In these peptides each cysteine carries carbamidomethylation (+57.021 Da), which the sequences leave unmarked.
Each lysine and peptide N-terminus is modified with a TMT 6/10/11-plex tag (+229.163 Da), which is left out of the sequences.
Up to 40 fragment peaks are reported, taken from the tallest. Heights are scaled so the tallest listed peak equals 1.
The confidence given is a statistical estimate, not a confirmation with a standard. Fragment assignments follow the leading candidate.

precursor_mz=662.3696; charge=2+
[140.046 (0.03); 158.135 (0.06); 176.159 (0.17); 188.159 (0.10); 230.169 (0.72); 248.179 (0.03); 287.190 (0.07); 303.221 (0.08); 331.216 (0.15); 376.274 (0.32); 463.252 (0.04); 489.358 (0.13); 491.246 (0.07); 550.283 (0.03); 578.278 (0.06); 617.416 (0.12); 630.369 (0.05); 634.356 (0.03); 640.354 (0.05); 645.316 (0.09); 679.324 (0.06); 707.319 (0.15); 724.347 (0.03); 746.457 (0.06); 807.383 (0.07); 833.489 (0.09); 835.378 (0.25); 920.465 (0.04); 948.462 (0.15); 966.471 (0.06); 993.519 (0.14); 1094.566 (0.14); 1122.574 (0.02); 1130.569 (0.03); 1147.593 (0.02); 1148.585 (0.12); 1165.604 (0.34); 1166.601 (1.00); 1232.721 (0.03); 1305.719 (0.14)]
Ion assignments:
230.17 → cleaved tag
376.27 → y1
835.38 → b5
948.46 → b6
331.22 → b1
707.32 → b4
993.52 → y6
489.36 → y2
617.42 → y3
833.49 → y5
303.22 → a1
491.25 → b2
807.38 → a5
578.28 → b3
679.32 → a4
746.46 → y4
463.25 → a2
920.47 → a6
550.28 → a3
Ranked matches: {"TCSEQLK": "secure, 99%"}
Mods: only the fixed ones

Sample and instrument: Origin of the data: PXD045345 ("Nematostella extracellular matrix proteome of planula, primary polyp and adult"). This sample is of Nematostella vectensis origin. The sample: material: decellularized mesoglea (extracellular matrix). Proteolytic enzyme: trypsin. Which instrument? Q Exactive.